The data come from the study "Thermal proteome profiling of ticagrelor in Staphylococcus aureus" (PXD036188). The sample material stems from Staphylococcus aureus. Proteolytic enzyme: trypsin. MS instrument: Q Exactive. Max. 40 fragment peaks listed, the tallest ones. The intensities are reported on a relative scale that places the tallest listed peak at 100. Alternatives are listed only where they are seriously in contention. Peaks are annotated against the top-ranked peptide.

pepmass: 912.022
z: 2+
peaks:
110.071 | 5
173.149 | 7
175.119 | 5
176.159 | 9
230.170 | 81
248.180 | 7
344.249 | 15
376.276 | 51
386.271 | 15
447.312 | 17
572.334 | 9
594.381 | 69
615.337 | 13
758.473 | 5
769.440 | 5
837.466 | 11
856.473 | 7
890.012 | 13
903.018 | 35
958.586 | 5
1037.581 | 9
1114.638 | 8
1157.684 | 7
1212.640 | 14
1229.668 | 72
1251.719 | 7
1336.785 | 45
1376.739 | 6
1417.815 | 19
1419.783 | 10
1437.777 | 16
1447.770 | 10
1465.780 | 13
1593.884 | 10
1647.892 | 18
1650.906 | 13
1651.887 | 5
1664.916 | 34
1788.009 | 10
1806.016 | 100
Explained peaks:
  376.276 y1 +K(tmt)
  447.312 y2 +A
  594.381 y3 +F
  837.466 y5 +QD
  1037.581 y7 +SI
  1251.719 y9 +TL
  1437.777 y11 +GE
  386.271 b1 +(tmt)-R
  572.334 b3 +GE
  1114.638 b8
  1229.668 b9 +D
  615.337 b9^2+
  1376.739 b10 +F
  1447.770 b11 +A
  769.440 b5-NH3
  856.473 b6-NH3
  1212.640 b9-NH3
  1419.783 a11
  903.018 precursor-H2O^2+
  230.170 whole tag
First choice: (tmt)-RGETLSIQDFAK(tmt)
Match probability: 99%
Other contenders: none
Modified residues: a TMT 6/10/11-plex tag on the N-terminus and a TMT 6/10/11-plex tag on K12; Theoretical neutral mass: 1822.0354 Da; Matched intensity: 57%; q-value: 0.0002; From protein: Ribosomal RNA small subunit methyltransferase A (rsmA, Q932G1); Organism: Staphylococcus aureus; Observed mass: 1822.029 Da